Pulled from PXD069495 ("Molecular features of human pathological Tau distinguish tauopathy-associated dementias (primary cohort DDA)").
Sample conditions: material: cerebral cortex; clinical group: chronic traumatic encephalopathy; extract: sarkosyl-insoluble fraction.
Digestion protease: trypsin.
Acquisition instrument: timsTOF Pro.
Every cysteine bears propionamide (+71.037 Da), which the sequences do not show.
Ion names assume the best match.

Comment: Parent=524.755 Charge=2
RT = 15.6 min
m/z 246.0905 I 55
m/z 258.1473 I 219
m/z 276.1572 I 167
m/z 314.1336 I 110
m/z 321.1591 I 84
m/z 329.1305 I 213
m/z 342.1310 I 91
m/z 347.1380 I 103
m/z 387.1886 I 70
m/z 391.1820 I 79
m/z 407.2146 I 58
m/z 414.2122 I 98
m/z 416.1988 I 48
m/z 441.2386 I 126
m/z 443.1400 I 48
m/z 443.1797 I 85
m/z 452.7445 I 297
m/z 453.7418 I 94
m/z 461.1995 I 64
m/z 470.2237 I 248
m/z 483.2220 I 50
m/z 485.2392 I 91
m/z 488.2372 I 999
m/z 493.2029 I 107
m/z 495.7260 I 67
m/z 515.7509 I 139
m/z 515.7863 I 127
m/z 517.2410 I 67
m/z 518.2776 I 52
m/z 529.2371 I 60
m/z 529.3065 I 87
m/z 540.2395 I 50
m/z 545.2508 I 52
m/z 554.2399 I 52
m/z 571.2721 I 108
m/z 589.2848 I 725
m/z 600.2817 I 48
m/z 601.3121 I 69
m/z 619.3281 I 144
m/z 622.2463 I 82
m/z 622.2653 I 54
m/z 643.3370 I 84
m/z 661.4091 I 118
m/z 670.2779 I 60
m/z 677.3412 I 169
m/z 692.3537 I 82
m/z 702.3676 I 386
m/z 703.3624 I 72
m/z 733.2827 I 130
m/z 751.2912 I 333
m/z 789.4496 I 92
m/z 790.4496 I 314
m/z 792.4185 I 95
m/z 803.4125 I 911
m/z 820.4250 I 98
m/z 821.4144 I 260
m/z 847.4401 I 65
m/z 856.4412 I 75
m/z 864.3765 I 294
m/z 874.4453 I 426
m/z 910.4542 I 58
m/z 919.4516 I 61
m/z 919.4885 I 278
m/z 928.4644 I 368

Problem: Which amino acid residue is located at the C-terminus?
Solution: Lysine (K)

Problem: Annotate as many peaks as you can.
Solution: 246.0905 b2, 258.1473 y2-H2O, 276.1572 y2, 314.1336 TPD internal, 329.1305 b3-H2O, 342.1310 PDE internal, 347.1380 b3, 391.1820 y3, 443.1797 TPDE internal, 470.2237 y4-H2O, 488.2372 y4, 515.7509 prec-H2O²⁺, 571.2721 y5-H2O, 589.2848 y5, 702.3676 y6, 803.4125 y7, 856.4412 y8-H2O, 874.4453 y8

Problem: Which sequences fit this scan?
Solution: CATITPDEK [0.99]

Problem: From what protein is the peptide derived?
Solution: Isocitrate dehydrogenase [NADP] cytoplasmic (IDH1, O75874), residues 73 to 81.

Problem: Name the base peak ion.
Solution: The ion at m/z 488.2372 is y4, corresponding to the last 4 residues (PDEK), charge 1+.